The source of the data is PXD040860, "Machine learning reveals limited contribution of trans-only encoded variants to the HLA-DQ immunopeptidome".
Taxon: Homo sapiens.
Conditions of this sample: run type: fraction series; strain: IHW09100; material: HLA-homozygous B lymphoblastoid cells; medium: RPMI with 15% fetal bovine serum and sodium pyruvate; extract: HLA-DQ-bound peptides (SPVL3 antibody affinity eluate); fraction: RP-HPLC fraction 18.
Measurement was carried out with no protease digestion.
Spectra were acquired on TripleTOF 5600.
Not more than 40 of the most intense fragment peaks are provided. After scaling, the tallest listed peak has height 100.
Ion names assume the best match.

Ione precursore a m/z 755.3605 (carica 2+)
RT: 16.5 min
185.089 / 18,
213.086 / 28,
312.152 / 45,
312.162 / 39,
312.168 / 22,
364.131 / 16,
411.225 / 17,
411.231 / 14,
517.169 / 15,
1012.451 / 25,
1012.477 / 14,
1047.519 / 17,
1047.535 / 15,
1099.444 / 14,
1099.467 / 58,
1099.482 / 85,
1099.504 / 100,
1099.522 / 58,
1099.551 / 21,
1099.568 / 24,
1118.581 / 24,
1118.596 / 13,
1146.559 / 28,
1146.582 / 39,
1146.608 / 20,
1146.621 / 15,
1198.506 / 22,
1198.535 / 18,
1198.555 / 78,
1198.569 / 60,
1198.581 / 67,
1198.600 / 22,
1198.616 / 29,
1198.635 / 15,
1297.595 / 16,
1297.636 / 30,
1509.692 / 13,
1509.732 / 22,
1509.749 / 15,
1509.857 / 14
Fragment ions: 364.131 = y3 +SEE, 1012.451 = y8, 1099.482 = y9 +S, 1198.555 = y10 +V, 1297.636 = y11 +V, 213.086 = b2 +DP, 312.152 = b3 +V, 411.225 = b4 +V, 1047.519 = b9, 1146.582 = b10 +V, 185.089 = a2, 1118.581 = a10, 1509.692 = parent
Match: DPVVSYRETVSEE
Probability correct: 99%
Molecular formula: C64H100N16O26; Calculated mass: 1508.6995 Da; Explained intensity: 36%; Backbone bonds with an ion: 6 of 12; Species: Homo sapiens; Neutral mass: 1508.706 Da